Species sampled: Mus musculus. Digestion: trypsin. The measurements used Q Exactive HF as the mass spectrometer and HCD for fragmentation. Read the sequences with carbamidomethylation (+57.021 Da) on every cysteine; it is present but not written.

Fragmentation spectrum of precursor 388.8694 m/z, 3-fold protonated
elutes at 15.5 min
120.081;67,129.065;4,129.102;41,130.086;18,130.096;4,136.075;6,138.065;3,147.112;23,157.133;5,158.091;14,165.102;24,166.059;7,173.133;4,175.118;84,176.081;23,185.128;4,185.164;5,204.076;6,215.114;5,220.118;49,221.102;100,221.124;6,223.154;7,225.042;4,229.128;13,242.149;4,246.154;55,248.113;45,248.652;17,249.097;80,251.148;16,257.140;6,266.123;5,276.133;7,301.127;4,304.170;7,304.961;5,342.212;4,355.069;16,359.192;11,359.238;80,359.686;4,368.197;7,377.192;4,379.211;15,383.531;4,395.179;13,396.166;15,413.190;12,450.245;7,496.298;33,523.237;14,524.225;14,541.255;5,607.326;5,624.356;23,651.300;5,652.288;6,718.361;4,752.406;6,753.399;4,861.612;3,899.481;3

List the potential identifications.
{"QHFQQHLAR": "99%"}

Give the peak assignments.
120.081 imm. F; 157.133 int. LA-28; 158.091 y1-17; 175.118 y1; 185.128 int. LA; 223.154 int. HL-28; 229.128 y2-17; 246.154 y2; 248.113 b2-18; 248.652 y4(2+); 249.097 b2-17; 251.148 int. HL; 266.123 b2; 276.133 int. FQ; 304.170 y5-17(2+); 342.212 y3-17; 359.238 y3; 368.197 y6-17(2+); 395.179 b3-18; 396.166 b3-17; 413.190 b3; 450.245 y7(2+); 496.298 y4; 523.237 b4-18; 524.225 b4-17; 541.255 b4; 607.326 y5-17; 624.356 y5; 651.300 b5-18; 652.288 b5-17; 752.406 y6; 899.481 y7

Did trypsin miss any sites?
Missed cleavages: none.

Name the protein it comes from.
Deubiquitinating protein VCPIP1 (Vcpip1, Q8CDG3), residues 243 to 251.